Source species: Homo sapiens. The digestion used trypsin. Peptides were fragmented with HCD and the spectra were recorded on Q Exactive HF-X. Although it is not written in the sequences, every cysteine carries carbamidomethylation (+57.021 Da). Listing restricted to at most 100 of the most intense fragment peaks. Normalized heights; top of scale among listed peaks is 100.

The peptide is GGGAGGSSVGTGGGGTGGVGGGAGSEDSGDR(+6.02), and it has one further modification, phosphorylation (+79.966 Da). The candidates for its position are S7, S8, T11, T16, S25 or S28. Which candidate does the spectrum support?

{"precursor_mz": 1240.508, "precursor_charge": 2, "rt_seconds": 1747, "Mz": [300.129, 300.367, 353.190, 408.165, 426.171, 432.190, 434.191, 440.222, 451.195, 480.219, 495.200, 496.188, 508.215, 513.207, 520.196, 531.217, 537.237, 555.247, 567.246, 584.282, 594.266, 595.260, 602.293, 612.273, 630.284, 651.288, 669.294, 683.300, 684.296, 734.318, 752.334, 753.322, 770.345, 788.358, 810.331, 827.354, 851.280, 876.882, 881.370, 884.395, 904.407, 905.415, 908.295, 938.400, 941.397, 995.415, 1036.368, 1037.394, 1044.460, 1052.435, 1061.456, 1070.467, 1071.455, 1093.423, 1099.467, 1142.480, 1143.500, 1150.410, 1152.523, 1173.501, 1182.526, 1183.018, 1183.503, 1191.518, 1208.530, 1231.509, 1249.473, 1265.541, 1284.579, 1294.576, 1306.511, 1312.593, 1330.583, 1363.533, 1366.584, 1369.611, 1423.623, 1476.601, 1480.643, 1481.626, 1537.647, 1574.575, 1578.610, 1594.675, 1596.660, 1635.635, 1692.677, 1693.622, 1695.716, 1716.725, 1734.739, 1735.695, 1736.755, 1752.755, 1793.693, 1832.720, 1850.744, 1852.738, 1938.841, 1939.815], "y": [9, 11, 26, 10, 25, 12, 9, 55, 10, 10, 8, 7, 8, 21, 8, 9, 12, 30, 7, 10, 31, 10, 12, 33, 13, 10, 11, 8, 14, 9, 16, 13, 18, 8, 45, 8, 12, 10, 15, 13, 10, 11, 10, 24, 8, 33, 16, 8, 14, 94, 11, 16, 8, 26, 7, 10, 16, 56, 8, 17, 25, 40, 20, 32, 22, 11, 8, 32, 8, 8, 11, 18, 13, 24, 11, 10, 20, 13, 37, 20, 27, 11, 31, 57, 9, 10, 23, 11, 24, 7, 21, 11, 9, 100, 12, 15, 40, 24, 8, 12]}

S25 fits y(4) at 440.222, y(5) at 555.247 and y(6) at 684.296; the alternative, S28, fails to. S25, not T16, is consistent with y(10) at 1036.368, y(12) at 1150.410 and y(15) at 1363.533. Looking at y(12) at 1150.410, y(15) at 1363.533 and y(18) at 1578.610, the match is with S25, not with T11. Modification site S25, peptide GGGAGGSSVGTGGGGTGGVGGGAGS(+79.97)EDSGDR(+6.02).

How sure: 98%
What each peak is:
  353.190 y(3)
  440.222 y(4)
  555.247 y(5)
  684.296 y(6)
  851.280 y(7)
  908.295 y(8)
  1036.368 y(10)
  1150.410 y(12)
  1249.473 y(13)
  1306.511 y(14)
  1363.533 y(15)
  1578.610 y(18)
  1635.635 y(19)
  1692.677 y(20)
  1793.693 y(21)
  1850.744 y(22)
  1183.503 y(29)++
  300.129 b(5)
  531.217 b(8)
  630.284 b(9)
  788.358 b(11)
  1231.509 b(18)
  1330.583 b(19)
  537.237 y(5)-H2O
  753.322 y(7)-H3PO4
  810.331 y(8)-H3PO4
  881.370 y(9)-H3PO4
  938.400 y(10)-H3PO4
  995.415 y(11)-H3PO4
  1052.435 y(12)-H3PO4
  1208.530 y(14)-H3PO4
  1265.541 y(15)-H3PO4
  1366.584 y(16)-H3PO4
  1423.623 y(17)-H3PO4
  1480.643 y(18)-H3PO4
  1537.647 y(19)-H3PO4
  1594.675 y(20)-H3PO4
  1695.716 y(21)-H3PO4
  1752.755 y(22)-H3PO4
  1832.720 y(22)-H2O
  876.882 y(22)-H3PO4++
  1938.841 y(24)-H3PO4
  1070.467 y(27)-H3PO4++
  426.171 b(7)-H2O
  513.207 b(8)-H2O
  612.273 b(9)-H2O
  669.294 b(10)-H2O
  770.345 b(11)-H2O
  827.354 b(12)-H2O
  884.395 b(13)-H2O
  941.397 b(14)-H2O
  1099.467 b(16)-H2O
  1312.593 b(19)-H2O
  1369.611 b(20)-H2O
  602.293 a(9)
  1191.518 parent-H3PO4++